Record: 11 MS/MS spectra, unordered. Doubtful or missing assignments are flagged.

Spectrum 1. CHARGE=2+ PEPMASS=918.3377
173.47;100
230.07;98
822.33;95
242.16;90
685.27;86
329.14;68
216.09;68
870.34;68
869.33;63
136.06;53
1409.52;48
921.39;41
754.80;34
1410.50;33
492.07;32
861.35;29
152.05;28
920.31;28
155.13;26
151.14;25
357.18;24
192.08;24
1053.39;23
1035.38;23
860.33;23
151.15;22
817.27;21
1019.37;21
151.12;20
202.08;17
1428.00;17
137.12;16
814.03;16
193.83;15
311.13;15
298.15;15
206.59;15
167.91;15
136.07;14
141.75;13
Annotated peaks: 155.13 (y1), 242.16 (y2), 357.18 (y3), 920.31 (y8), 1019.37 (y9), 230.07 (b2), 329.14 (b3), 817.27 (b7), 1053.39 (b9), 137.12 (y1-H2O), 685.27 (y7-H3PO4), 822.33 (y8-H3PO4), 921.39 (y9-H3PO4), 1409.52 (y13-H3PO4), 754.80 (y14-H3PO4²⁺), 311.13 (b3-H2O), 1035.38 (b9-H2O), 202.08 (a2), 869.33 (p-H3PO4²⁺), 1410.50 (y13-H3PO4 isotope)
Sequence: NDVDDEEVHGS[Phospho]SDDSK[Label:13C(6)15N(2)] (55%); NDVDDEEVHGSS[Phospho]DDSK[Label:13C(6)15N(2)] (40%)
Protein: Centromere protein C (CENPC, Q03188)
Species: Homo sapiens
Measured neutral mass: 1834.661 Da

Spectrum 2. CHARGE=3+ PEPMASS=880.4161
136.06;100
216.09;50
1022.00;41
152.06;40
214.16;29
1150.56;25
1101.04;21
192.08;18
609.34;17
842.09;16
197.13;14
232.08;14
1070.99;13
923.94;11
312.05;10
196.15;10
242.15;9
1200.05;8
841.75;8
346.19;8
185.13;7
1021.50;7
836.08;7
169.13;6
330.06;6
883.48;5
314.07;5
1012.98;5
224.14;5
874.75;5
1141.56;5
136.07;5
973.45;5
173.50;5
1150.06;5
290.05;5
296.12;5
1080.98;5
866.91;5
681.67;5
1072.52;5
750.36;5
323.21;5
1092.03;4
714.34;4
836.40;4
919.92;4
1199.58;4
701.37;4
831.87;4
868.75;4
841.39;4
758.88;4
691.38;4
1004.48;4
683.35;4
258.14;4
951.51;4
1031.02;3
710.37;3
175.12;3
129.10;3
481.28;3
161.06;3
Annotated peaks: 185.13 (y1), 609.34 (y10²⁺), 750.36 (y12²⁺), 1070.99 (y18²⁺), 1199.58 (y21²⁺), 242.15 (b2), 701.37 (y12-H3PO4²⁺), 758.88 (y13-H3PO4²⁺), 866.91 (y15-H3PO4²⁺), 923.94 (y16-H3PO4²⁺), 1022.00 (y18-H3PO4²⁺), 1072.52 (y19-H3PO4²⁺), 1101.04 (y20-H3PO4²⁺), 1150.56 (y21-H3PO4²⁺), 224.14 (b2-H2O), 323.21 (b3-H2O), 481.28 (b5-H2O), 214.16 (a2), 874.75 (p-NH3³⁺), 258.14 (int VGT)
Sequence: QIVGTPVNSEDS[Phospho]DTR[Label:13C(6)15N(4)]QTSHLQAR[Label:13C(6)15N(4)] (90%)
Explained intensity: 33%
Protein: Deoxynucleotidyltransferase terminal-interacting protein 2 (DNTTIP2, Q5QJE6)
Species: Homo sapiens
Measured neutral mass: 2638.226 Da

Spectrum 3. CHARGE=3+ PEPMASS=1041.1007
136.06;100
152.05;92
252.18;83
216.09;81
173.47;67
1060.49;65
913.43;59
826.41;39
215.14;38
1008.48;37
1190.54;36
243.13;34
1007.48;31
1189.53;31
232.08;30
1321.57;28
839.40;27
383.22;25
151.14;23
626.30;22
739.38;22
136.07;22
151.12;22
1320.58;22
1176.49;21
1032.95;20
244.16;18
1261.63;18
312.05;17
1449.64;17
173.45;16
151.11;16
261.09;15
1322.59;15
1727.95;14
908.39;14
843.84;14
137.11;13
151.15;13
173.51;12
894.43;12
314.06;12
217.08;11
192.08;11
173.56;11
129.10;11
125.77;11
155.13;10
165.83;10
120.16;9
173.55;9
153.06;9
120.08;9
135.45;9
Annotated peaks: 155.13 (y1), 252.18 (y2), 383.22 (y3), 626.30 (y5), 739.38 (y6), 826.41 (y7), 913.43 (y8), 1060.49 (y9), 1189.53 (y10), 1320.58 (y11), 1449.64 (y12), 243.13 (b2), 839.40 (b7), 1176.49 (b10), 137.11 (y1-H2O), 908.39 (b8-H3PO4), 1007.48 (b9-H3PO4), 215.14 (a2), 217.08 (int SE), 261.09 (int EM), 120.08 (imm. F), 1008.48 (b9-H3PO4 isotope), 1190.54 (y10 isotope), 1321.57 (y11 isotope)
Sequence: LEDSEVR[Label:13C(6)15N(4)]S[Phospho]VASNQS[Phospho]EMEFSSLQDMPK[Label:13C(6)15N(2)] (35%); LEDSEVR[Label:13C(6)15N(4)]S[Phospho]VAS[Phospho]NQSEMEFSSLQDMPK[Label:13C(6)15N(2)] (35%); LEDS[Phospho]EVR[Label:13C(6)15N(4)]SVAS[Phospho]NQSEMEFSSLQDMPK[Label:13C(6)15N(2)] (10%); LEDS[Phospho]EVR[Label:13C(6)15N(4)]SVASNQS[Phospho]EMEFSSLQDMPK[Label:13C(6)15N(2)] (10%)
Protein: Cell cycle and apoptosis regulator protein 2 (CCAR2, Q8N163)
Species: Homo sapiens
Measured neutral mass: 3120.280 Da

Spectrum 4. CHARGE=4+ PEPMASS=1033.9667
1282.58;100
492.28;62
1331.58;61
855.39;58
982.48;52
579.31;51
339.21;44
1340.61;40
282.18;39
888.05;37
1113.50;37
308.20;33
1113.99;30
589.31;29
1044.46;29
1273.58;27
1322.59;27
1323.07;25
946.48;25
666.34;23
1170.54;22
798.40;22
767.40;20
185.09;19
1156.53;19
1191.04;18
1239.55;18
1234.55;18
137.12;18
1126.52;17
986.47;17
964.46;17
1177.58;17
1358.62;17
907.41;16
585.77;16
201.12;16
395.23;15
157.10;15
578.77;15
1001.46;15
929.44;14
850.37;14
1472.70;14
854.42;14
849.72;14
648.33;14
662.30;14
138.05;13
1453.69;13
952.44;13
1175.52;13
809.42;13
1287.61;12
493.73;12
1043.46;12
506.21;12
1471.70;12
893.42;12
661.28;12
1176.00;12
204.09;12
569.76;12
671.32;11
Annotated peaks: 339.21 (y3), 506.21 (y4), 850.37 (y8), 907.41 (y9), 1044.46 (y10), 1001.46 (y19²⁺), 1175.52 (y22²⁺), 1239.55 (y24²⁺), 1331.58 (y26²⁺), 888.05 (y26³⁺), 1156.53 (y34³⁺), 185.09 (b2), 492.28 (b5), 579.31 (b6), 666.34 (b7), 767.40 (b8), 854.42 (b9), 982.48 (b10), 1113.50 (b11), 1170.54 (b12), 1358.62 (b14), 1471.70 (b15), 137.12 (y1-H2O), 809.42 (y9-H3PO4), 946.48 (y10-H3PO4), 952.44 (y19-H3PO4²⁺), 1126.52 (y22-H3PO4²⁺), 1282.58 (y26-H3PO4²⁺), 1322.59 (y26-H2O²⁺), 1323.07 (y26-NH3²⁺), 648.33 (b7-H2O), 964.46 (b10-H2O), 1340.61 (b14-H2O), 1453.69 (b15-H2O), 157.10 (a2), 201.12 (int LS), 308.20 (int PPL), 395.23 (int SPPL), 1176.00 (y22²⁺ isotope), 1472.70 (b15 isotope)
Sequence: PSPPLSSTSQMGSTLPSGAGYQSGTHQGQFDHGSGSLS[Phospho]PSK[Label:13C(6)15N(2)] (90%); PSPPLSSTSQMGSTLPSGAGYQSGTHQGQFDHGSGS[Phospho]LSPSK[Label:13C(6)15N(2)] (5%)
Explained intensity: 69%
Protein: Thyroid hormone receptor-associated protein 3 (THRAP3, Q9Y2W1)
Species: Homo sapiens
Measured neutral mass: 4131.838 Da

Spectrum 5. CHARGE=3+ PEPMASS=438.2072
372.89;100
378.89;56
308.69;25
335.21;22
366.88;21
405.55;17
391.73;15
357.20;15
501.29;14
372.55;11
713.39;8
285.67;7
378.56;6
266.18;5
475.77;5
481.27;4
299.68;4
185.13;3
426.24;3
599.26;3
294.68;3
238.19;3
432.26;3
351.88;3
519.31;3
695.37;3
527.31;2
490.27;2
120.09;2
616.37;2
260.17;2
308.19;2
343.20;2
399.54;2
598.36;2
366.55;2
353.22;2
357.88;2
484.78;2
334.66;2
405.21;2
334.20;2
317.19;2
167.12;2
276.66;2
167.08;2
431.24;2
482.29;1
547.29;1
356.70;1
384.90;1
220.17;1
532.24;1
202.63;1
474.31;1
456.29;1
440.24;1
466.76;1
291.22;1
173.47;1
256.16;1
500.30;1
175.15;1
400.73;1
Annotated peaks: 185.13 (y1), 256.16 (y2), 260.17 (y4²⁺), 616.37 (y5), 308.69 (y5²⁺), 266.18 (b2), 167.12 (y1-H2O), 343.20 (y6-H3PO4²⁺), 391.73 (y7-H3PO4²⁺), 335.21 (b3-H3PO4), 432.26 (b4-H3PO4), 599.26 (b5-H3PO4), 238.19 (a2), 405.55 (p-H3PO4³⁺)
Sequence: R[Label:13C(6)15N(4)]VS[Phospho]PS[Phospho]PPR[Label:13C(6)15N(4)]AR[Label:13C(6)15N(4)] (99%)
Explained intensity: 25%
Protein: Zinc finger protein 318 (ZNF318, Q5VUA4)
Species: Homo sapiens
Measured neutral mass: 1311.600 Da

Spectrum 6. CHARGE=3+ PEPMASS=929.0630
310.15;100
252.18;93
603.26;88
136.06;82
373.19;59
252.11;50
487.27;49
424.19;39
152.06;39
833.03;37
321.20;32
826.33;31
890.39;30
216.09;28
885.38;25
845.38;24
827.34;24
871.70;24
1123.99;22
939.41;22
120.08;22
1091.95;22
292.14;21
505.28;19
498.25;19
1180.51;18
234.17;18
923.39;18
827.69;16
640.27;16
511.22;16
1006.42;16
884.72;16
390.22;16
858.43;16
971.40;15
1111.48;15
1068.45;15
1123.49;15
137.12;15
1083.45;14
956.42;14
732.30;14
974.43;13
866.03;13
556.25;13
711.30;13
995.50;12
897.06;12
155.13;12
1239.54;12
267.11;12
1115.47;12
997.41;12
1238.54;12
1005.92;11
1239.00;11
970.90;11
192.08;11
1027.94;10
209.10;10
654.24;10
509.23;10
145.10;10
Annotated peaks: 155.13 (y1), 252.18 (y2), 603.26 (y5), 732.30 (y6), 845.38 (y7), 974.43 (y8), 1111.48 (y9), 556.25 (y9²⁺), 871.70 (y22³⁺), 310.15 (b3), 424.19 (b4), 511.22 (b5), 640.27 (b6), 711.30 (b7), 826.33 (b8), 939.41 (b9), 1068.45 (b10), 970.90 (b17²⁺), 1091.95 (b19²⁺), 137.12 (y1-H2O), 234.17 (y2-H2O), 321.20 (y3-H3PO4), 505.28 (y5-H3PO4), 956.42 (y8-H2O), 292.14 (b3-H2O), 1083.45 (b19-NH3²⁺), 145.10 (a2), 209.10 (int AH), 252.11 (int HN), 267.11 (int EH), 509.23 (int EHEL), 120.08 (imm. F), 827.34 (b8 isotope), 971.40 (b17²⁺ isotope)
Sequence: TAHNSEADLEESFNEHELEPSS[Phospho]PK[Label:13C(6)15N(2)] (95%)
Explained intensity: 57%
Protein: PHD finger protein 6 (PHF6, Q8IWS0)
Species: Homo sapiens
Measured neutral mass: 2784.167 Da

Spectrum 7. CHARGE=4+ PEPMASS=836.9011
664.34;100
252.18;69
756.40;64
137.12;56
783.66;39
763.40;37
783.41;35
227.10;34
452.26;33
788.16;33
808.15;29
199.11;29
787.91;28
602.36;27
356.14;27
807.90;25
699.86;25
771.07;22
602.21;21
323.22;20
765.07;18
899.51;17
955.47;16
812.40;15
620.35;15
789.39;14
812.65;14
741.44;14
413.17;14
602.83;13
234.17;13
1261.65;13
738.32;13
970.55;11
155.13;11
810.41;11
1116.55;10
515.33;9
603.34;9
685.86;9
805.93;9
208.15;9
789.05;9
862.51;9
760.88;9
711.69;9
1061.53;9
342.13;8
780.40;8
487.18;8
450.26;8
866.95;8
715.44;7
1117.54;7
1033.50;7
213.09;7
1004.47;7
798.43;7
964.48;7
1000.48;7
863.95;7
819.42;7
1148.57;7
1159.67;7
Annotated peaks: 155.13 (y1), 252.18 (y2), 323.22 (y3), 452.26 (y4), 664.34 (y6), 763.40 (y7), 899.51 (y8), 450.26 (y8²⁺), 970.55 (y9), 227.10 (b2), 356.14 (b3), 487.18 (b4), 602.21 (b5), 738.32 (b6), 1061.53 (b9), 1148.57 (b10), 1261.65 (b11), 699.86 (b12²⁺), 756.40 (b13²⁺), 805.93 (b14²⁺), 1004.47 (b17²⁺), 137.12 (y1-H2O), 234.17 (y2-H2O), 620.35 (y12-H3PO4²⁺), 955.47 (b17-H3PO4²⁺), 199.11 (a2), 812.40 (p-H3PO4⁴⁺), 208.15 (int AK[Label:13C(6)15N(2)]), 213.09 (int PD), 342.13 (int PDE), 413.17 (int PDEA), 812.65 (p-H3PO4⁴⁺ isotope)
Sequence: PEEMDK[Label:13C(6)15N(2)]PLISLHLVDS[Phospho]DSS[Phospho]LAK[Label:13C(6)15N(2)]VPDEAPK[Label:13C(6)15N(2)] (45%); PEEMDK[Label:13C(6)15N(2)]PLISLHLVDS[Phospho]DS[Phospho]SLAK[Label:13C(6)15N(2)]VPDEAPK[Label:13C(6)15N(2)] (45%)
Protein: Metalloreductase STEAP3 (STEAP3, Q658P3)
Species: Homo sapiens
Measured neutral mass: 3343.575 Da

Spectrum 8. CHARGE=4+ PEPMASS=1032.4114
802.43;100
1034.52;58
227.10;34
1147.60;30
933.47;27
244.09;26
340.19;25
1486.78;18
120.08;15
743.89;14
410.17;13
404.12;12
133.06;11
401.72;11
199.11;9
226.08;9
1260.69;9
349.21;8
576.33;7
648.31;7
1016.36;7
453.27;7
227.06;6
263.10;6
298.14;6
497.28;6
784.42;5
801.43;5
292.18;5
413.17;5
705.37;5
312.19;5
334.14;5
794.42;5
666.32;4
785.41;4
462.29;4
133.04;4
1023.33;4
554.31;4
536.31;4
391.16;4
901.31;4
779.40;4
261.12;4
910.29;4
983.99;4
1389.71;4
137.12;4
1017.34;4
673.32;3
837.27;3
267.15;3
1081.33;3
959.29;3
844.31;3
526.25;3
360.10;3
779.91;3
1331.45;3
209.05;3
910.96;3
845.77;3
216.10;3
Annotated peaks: 292.18 (y2), 349.21 (y3), 462.29 (y4), 576.33 (y5), 705.37 (y6), 802.43 (y7), 401.72 (y7²⁺), 933.47 (y8), 1034.52 (y9), 1147.60 (y10), 1260.69 (y11), 1389.71 (y12), 1486.78 (y13), 743.89 (y13²⁺), 779.40 (y14²⁺), 983.99 (y17²⁺), 244.09 (b2), 404.12 (b3), 844.31 (b7), 1016.36 (b9), 959.29 (b16²⁺), 137.12 (y1-H2O), 784.42 (y7-H2O), 785.41 (y7-NH3), 226.08 (b2-H2O), 227.06 (b2-NH3), 1331.45 (b12-H3PO4), 845.77 (b15-H3PO4²⁺), 910.29 (b16-H3PO4²⁺), 216.10 (a2), 199.11 (int PE-CO), 227.10 (int PE), 263.10 (int FD), 298.14 (int APE), 334.14 (int FDA), 340.19 (int PEI), 360.10 (int DED), 391.16 (int NEF), 410.17 (int FFD), 413.17 (int DAPE), 453.27 (int PEII), 554.31 (int PEIIT), 648.31 (int PENLGH), 120.08 (imm. F), 133.04 (imm. C(cam)), 779.91 (y14²⁺ isotope)
Sequence: DQC[Carbamidomethyl]C[Carbamidomethyl]SGK[Label:13C(6)15N(2)]GDMS[Phospho]DEDDENEFFDAPEIITMPENLGHK[Label:13C(6)15N(2)] (98%)
Explained intensity: 88%
Protein: Oxysterol-binding protein 1 (OSBP, P22059)
Species: Homo sapiens
Measured neutral mass: 4125.616 Da

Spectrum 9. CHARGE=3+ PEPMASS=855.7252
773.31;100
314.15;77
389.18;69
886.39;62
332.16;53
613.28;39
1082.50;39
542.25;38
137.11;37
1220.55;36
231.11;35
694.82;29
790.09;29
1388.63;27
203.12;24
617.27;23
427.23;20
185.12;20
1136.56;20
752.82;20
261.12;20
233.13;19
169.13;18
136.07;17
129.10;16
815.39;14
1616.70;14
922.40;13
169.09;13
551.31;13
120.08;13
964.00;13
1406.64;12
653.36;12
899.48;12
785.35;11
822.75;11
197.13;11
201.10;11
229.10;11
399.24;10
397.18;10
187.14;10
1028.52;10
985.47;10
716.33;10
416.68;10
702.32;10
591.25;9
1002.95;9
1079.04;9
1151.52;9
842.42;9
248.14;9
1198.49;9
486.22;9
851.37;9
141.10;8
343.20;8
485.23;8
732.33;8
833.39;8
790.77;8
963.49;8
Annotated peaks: 185.12 (y1), 485.23 (y4), 542.25 (y5), 613.28 (y6), 773.31 (y7), 886.39 (y8), 985.47 (y9), 1082.50 (y10), 752.82 (y14²⁺), 231.11 (b2), 332.16 (b3), 1406.64 (y14-H3PO4), 314.15 (b3-H2O), 427.23 (b4-H2O), 815.39 (b7-H2O), 203.12 (a2), 141.10 (int PA-CO), 169.09 (int PA), 169.13 (int PV-CO), 197.13 (int PV), 201.10 (int PM-CO), 229.10 (int PM), 233.13 (int PY-CO), 261.12 (int PY), 389.18 (int PYQ), 397.18 (int PMPA), 486.22 (int PYQP), 617.27 (int PYQPM), 136.07 (imm. Y)
Sequence: VMTIPYQPMPASS[Phospho]PVIC[Carbamidomethyl]AGGQDR[Label:13C(6)15N(4)] (85%); VMTIPYQPMPAS[Phospho]SPVIC[Carbamidomethyl]AGGQDR[Label:13C(6)15N(4)] (10%)
Explained intensity: 63%
Protein: Poly(rC)-binding protein 1 (PCBP1, Q15365)
Species: Homo sapiens
Measured neutral mass: 2564.154 Da

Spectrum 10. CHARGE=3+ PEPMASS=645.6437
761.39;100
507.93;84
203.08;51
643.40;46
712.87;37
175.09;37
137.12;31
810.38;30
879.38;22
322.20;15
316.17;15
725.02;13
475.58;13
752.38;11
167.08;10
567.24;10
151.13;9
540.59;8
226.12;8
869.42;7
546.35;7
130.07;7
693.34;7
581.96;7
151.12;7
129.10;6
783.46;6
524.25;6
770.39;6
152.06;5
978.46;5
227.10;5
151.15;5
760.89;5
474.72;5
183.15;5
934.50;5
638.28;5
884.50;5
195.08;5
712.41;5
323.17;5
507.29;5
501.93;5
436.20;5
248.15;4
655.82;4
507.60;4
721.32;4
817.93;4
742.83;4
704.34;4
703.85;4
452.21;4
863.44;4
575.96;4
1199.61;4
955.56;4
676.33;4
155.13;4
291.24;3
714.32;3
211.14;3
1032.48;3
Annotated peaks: 155.13 (y1), 546.35 (y4), 643.40 (y5), 322.20 (y5²⁺), 540.59 (y14³⁺), 203.08 (b2), 316.17 (b3), 137.12 (y1-H2O), 783.46 (y7-H3PO4), 884.50 (y8-H3PO4), 1199.61 (y11-H3PO4), 712.87 (y13-H3PO4²⁺), 761.39 (y14-H3PO4²⁺), 817.93 (y15-H3PO4²⁺), 175.09 (a2), 183.15 (int LP-CO), 211.14 (int LP), 226.12 (int PQ), 323.17 (int PPQ), 452.21 (int PPQE), 567.24 (int PPQED), 638.28 (int PPQEDA)
Sequence: MALPPQEDATAS[Phospho]PPR[Label:13C(6)15N(4)]QK[Label:13C(6)15N(2)] (95%)
Explained intensity: 53%
Protein: Serine/arginine repetitive matrix protein 2 (SRRM2, Q9UQ35)
Species: Homo sapiens
Measured neutral mass: 1933.909 Da

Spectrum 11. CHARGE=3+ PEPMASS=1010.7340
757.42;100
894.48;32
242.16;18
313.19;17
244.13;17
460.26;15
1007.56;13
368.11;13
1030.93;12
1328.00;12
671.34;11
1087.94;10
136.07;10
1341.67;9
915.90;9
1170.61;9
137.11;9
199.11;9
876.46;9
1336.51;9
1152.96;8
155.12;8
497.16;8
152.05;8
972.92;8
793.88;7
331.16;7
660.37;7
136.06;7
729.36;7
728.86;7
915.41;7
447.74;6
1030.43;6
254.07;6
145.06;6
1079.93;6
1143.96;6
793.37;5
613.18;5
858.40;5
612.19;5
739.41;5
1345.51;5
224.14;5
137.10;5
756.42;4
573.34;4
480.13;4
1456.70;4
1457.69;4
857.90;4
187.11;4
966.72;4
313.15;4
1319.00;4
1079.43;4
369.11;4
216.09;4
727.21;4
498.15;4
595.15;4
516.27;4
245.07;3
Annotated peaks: 155.12 (y1), 242.16 (y2), 313.19 (y3), 460.26 (y4), 573.34 (y5), 660.37 (y6), 757.42 (y7), 894.48 (y8), 447.74 (y8²⁺), 1007.56 (y9), 1170.61 (y10), 1341.67 (y12), 671.34 (y12²⁺), 1456.70 (y13), 728.86 (y13²⁺), 793.37 (y14²⁺), 857.90 (y15²⁺), 915.41 (y16²⁺), 972.92 (y17²⁺), 1030.43 (y18²⁺), 1087.94 (y19²⁺), 145.06 (b2), 244.13 (b3), 331.16 (b4), 498.15 (b5), 613.18 (b6), 727.21 (b7), 137.11 (y1-H2O), 224.14 (y2-H2O), 739.41 (y7-H2O), 876.46 (y8-H2O), 1079.43 (y19-NH3²⁺), 1143.96 (y20-NH3²⁺), 313.15 (b4-H2O), 480.13 (b5-H2O), 595.15 (b6-H2O), 187.11 (int VS), 245.07 (int ED), 516.27 (int PSLFA), 136.07 (imm. Y), 729.36 (y13²⁺ isotope), 793.88 (y14²⁺ isotope), 858.40 (y15²⁺ isotope), 915.90 (y16²⁺ isotope), 1030.93 (y18²⁺ isotope), 1079.93 (y19-NH3²⁺ isotope), 1457.69 (y13 isotope)
Sequence: SGVSS[Phospho]DNEDDDDEEDGNYLHPSLFASK[Label:13C(6)15N(2)] (60%); SGVS[Phospho]SDNEDDDDEEDGNYLHPSLFASK[Label:13C(6)15N(2)] (35%)
Protein: Splicing factor, suppressor of white-apricot homolog (SFSWAP, Q12872)
Species: Homo sapiens
Measured neutral mass: 3029.180 Da

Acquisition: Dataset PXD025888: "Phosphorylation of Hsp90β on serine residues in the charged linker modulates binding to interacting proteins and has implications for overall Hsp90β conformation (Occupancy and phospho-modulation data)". Organism of origin: Homo sapiens. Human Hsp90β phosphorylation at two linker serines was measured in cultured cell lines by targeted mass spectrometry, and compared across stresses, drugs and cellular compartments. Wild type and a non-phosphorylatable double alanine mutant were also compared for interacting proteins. Instrument = Orbitrap Fusion.